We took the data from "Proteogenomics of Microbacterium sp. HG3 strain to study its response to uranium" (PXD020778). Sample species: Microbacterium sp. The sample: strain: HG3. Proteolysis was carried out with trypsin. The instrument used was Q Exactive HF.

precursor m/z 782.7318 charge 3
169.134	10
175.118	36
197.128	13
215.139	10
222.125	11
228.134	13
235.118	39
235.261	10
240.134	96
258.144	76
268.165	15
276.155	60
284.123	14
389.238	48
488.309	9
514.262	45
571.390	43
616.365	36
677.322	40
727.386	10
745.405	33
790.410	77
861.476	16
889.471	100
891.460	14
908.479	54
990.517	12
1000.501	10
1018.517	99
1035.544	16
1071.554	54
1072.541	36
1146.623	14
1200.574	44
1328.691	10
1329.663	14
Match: ERLDYLVEKEYYEGAVIEK, probability 0.99
Molecular formula: C107H164N24O35; Calculated monoisotopic mass: 2345.1791 Da; Precursor mass error: -2.4 ppm; Bond coverage: 12 of 18; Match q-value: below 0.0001; Measured neutral mass: 2345.174 Da
Marked peaks:
ion	m/z
y2	276.16
y3	389.24
y4	488.31
y6	616.37
y7	745.41
y8	908.48
y10	1200.57
y11	1328.69
b4	514.26
b5	677.32
b6	790.41
b7	889.47
b8	1018.52
b9	1146.62
y2-H2O	258.14
y7-H2O	727.39
y8-NH3	891.46
b8-H2O	1000.50
internal GAV	228.13